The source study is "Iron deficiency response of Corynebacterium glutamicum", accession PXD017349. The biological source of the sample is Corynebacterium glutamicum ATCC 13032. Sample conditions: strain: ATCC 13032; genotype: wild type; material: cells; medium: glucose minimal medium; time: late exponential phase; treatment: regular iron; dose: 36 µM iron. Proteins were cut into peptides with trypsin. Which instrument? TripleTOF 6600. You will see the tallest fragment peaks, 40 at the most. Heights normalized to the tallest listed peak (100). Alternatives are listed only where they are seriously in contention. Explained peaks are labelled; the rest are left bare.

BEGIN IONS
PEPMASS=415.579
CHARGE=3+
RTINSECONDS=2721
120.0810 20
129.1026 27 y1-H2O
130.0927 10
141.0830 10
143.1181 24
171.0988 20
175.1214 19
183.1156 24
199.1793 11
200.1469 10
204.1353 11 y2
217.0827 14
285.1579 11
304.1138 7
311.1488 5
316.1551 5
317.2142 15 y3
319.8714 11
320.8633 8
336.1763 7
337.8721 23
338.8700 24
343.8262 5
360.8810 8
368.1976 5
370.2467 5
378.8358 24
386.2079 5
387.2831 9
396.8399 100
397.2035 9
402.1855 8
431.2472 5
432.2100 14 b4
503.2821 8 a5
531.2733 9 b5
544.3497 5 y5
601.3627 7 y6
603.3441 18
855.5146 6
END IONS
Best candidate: KSTDVIGINIGK (prob. 90%)
PTMs: none; Chemical formula: C54H97N15O18; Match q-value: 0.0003; Source protein: Dihydroorotate dehydrogenase (quinone) (pyrD, Q8NQC0); Protein positions: 148-159; Observed mass: 1243.715 Da